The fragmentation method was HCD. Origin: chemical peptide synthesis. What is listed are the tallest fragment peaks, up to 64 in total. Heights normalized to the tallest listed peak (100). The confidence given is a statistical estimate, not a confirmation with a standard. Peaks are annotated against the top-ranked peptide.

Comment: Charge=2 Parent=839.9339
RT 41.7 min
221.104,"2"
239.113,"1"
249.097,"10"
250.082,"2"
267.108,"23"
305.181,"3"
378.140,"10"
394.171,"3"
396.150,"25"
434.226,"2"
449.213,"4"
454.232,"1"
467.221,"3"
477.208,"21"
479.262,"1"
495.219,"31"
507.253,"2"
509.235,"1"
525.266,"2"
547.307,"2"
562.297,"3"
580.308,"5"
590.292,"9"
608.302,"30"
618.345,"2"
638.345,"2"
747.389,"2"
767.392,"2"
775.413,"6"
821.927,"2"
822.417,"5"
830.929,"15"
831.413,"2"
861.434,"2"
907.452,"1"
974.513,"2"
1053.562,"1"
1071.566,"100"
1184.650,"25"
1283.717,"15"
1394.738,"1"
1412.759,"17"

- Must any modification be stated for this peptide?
  Modifications to report: none.

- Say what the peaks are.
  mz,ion
305.181,y(3) +SAK
434.226,y(4) +E
547.307,y(5) +L
618.345,y(6) +A
747.389,y(7) +E
861.434,y(8) +N
974.513,y(9) +L
1071.566,y(10) +P
1184.650,y(11) +I
1283.717,y(12) +V
1412.759,y(13) +E
775.413,y(14)++ +H
267.108,b(2) +EH
396.150,b(3) +E
495.219,b(4) +V
608.302,b(5) +I
1053.562,y(10)-H2O
1394.738,y(13)-H2O
249.097,b(2)-H2O
378.140,b(3)-H2O
477.208,b(4)-H2O
590.292,b(5)-H2O
239.113,a(2)
467.221,a(4)
580.308,a(5)
830.929,precursor-H2O++
831.413,precursor-NH3++
454.232,internal-PLNE
479.262,internal-HEVI
525.266,internal-PLNEA
638.345,internal-PLNEAL

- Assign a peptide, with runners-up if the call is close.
  - EHEVIPLNEALESAK 0.99

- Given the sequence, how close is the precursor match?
  Referenced to the computed m/z of 839.9360, the error is -2.5 ppm.

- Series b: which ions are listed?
  b2, b3, b4 and b5.

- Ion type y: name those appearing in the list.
  y3, y4, y5, y6, y7, y8, y9, y10, y11, y12, y13 and y14.

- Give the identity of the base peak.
  At m/z 1071.566 the ion is y(10), which denotes the last 10 residues (PLNEALESAK), charge 1+.